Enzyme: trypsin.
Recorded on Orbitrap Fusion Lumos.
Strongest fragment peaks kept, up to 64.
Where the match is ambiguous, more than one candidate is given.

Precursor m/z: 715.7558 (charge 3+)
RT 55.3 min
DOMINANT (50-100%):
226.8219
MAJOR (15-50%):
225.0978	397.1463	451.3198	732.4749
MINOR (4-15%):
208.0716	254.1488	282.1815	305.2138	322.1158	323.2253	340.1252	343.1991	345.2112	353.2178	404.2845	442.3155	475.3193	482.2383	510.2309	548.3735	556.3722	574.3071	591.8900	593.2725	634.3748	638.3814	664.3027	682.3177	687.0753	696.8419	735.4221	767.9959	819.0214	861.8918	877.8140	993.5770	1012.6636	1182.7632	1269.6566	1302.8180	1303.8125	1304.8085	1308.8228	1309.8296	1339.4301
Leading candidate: SHDGLTAPAIAVEK[+304.2071]K[+304.2071] [very high]
Calculated mass: 2144.2450 Da
Error: +0.2 ppm
Explained intensity: 49%
Cleavages seen: 11 of 14
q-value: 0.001
Taxon: Bdellovibrio bacteriovorus
Precursor neutral mass: 2144.246 Da
Order not shown by the fragments: S1-H2, P8-I10
What each peak is: 225.0978 (b(2)) | 282.1815 (int(PAI)) | 305.2138 (whole tag) | 322.1158 (b(3)-H2O) | 340.1252 (b(3)) | 343.1991 (int(GLTA)) | 353.2178 (int(APAI)) | 397.1463 (b(4)) | 442.3155 (y(2)++) | 451.3198 (y(1)) | 482.2383 (a(5)) | 510.2309 (b(5)) | 556.3722 (y(4)++) | 591.8900 (y(5)++) | 593.2725 (b(6)-H2O) | 664.3027 (b(7)-H2O) | 682.3177 (b(7)) | 732.4749 (y(8)++) | 767.9959 (y(9)++) | 1012.6636 (y(3)) | 1182.7632 (y(5))